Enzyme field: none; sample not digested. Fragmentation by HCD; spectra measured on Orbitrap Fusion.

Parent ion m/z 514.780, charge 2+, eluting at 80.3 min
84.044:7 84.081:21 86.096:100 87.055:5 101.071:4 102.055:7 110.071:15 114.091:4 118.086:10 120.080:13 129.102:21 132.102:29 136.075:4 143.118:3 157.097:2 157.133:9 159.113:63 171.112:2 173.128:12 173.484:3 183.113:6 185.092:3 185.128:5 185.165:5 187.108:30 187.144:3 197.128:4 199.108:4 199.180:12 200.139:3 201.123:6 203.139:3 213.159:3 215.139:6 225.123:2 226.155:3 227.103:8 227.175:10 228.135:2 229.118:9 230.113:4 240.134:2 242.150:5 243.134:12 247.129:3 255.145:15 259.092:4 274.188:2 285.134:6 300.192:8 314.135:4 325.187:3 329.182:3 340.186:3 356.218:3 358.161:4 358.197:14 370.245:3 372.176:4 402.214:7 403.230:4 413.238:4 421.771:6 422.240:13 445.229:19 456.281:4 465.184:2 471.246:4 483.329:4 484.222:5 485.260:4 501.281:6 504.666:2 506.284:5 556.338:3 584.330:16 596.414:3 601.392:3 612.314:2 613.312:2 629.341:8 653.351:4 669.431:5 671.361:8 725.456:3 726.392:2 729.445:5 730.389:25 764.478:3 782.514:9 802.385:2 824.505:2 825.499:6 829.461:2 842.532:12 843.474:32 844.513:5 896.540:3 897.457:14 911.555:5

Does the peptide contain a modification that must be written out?
No modifications to list.

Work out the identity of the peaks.
y1 +L at 132.10; y3 +PE at 358.20; y4 +S at 445.23; y7 +EEV at 802.39; b2 +LL at 227.18; b3 +E at 356.22; b4 +E at 485.26; b5 +V at 584.33; b6 +S at 671.36; b8 +PE at 897.46; y1-H2O at 114.09; y2-H2O at 243.13; y3-H2O at 340.19; b6-H2O at 653.35; a2 at 199.18; a5 at 556.34; int. SPE at 314.14; int. EEV at 358.16; int. LEE at 372.18; int. LEEV at 471.25; immonium E-H2O at 84.04; immonium L/I at 86.10; immonium E at 102.06

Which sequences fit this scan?
1. LLEEVSPEL [98%]
Probable co-eluting peptide: SVITQVFHV (2+), giving y1 at 118.09; b2 at 187.11; y2 at 255.15; b3 at 300.19; y3 at 402.21; y4 at 501.28; y5 at 629.34; y6 at 730.39; y7 at 843.47